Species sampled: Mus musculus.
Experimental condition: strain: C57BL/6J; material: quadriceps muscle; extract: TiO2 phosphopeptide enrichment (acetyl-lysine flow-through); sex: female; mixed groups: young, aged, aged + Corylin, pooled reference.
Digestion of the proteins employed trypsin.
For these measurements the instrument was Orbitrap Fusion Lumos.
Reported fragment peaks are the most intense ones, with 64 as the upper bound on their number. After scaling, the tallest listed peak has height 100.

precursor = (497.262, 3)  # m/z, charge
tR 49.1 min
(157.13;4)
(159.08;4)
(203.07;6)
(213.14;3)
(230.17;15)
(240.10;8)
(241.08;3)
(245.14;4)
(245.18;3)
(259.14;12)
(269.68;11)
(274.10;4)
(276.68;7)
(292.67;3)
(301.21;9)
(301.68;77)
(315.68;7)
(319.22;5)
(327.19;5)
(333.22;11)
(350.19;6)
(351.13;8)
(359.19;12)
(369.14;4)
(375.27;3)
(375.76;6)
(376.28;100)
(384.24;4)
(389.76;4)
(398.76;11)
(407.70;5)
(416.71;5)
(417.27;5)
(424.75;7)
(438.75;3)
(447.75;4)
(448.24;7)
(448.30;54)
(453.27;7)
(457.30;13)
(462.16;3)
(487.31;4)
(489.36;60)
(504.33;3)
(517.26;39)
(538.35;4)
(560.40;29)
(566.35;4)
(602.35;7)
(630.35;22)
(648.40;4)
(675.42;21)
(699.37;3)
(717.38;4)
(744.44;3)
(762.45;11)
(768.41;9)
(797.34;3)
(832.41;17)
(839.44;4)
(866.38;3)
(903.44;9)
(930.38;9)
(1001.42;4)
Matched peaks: {"y1 +K(tmt)": 376.28, "y2 +L": 489.36, "y2++": 245.18, "y3 +A": 560.40, "y4 +D": 675.42, "y5 +S": 762.45, "b1 +(tmt)-A": 301.21, "b2 +M(ox)": 448.24, "b6": 930.38, "b7 +A": 1001.42, "y5-H2O": 744.44, "b2-CH4SO": 384.24, "b3-H3PO4": 517.26, "b4-H3PO4": 630.35, "b5-H3PO4": 717.38, "b5-H2O": 797.34, "b6-H3PO4": 832.41, "b6-CH4SO": 866.38, "b7-H3PO4": 903.44, "int(SD)": 203.07, "int(SDA)": 274.10, "cleaved tag": 230.17}
Peptide: (tmt)-AM(ox)S(ph)LSDALK(tmt)
Assignment confidence: 99%
Modified residues: a TMT 6/10/11-plex tag on the N-terminus, oxidation on M2, phosphorylation on S3 and a TMT 6/10/11-plex tag on K9 | Formula: C55[13C]8H111N12[15N]2O22PS | Calculated monoisotopic mass: 1488.7665 Da | Matched intensity: 51% | Backbone bonds with an ion: 7 of 8 | Protein's organism: Mus musculus